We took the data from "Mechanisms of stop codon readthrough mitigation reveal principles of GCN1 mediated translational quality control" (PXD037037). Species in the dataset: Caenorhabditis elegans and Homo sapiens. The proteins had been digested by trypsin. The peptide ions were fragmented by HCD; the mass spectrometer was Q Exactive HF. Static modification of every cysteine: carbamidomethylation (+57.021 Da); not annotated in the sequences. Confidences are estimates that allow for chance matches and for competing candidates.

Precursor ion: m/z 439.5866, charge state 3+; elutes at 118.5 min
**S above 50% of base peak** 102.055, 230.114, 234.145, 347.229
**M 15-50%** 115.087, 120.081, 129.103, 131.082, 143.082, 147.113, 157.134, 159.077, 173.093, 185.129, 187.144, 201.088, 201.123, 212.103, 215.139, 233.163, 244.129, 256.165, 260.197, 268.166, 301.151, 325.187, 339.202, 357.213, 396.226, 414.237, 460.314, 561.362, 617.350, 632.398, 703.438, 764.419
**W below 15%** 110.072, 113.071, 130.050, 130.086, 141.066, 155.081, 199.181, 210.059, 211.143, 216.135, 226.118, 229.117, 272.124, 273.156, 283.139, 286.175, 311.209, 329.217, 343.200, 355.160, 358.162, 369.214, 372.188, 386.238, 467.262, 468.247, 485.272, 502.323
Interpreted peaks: 147.11 y1 +K, 234.15 y2 +S, 347.23 y3 +I, 460.31 y4 +I, 561.36 y5 +T, 632.40 y6 +A, 703.44 y7 +A, 159.08 b2 +AS, 230.11 b3 +A, 301.15 b4 +A, 414.24 b5 +L, 485.27 b6 +A, 129.10 y1-18, 130.09 y1-17, 216.14 y2-18, 329.22 y3-18, 141.07 b2-18, 212.10 b3-18, 283.14 b4-18, 396.23 b5-18, 467.26 b6-18, 131.08 a2, 273.16 a4, 386.24 a5, 115.09 int AA-28, 143.08 int AA, 155.08 int AT-18, 157.13 int AL-28, 173.09 int AT, 185.13 int AL, 187.14 int TI-28, 201.09 int AE, 201.12 int IS, 215.14 int TI, 226.12 int AAT-18, 244.13 int AAT, 256.17 int AAL, 268.17 int ATI-18, 272.12 int AEA, 286.18 int ATI, 343.20 int SAAL, 357.21 int AATI, 102.06 immonium E
Peptide call: ASAALAEAATIISK
Chance of being right: 0.99
PTMs: none
Elemental formula: C57H101N15O20
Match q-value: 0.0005
Taxon: Caenorhabditis elegans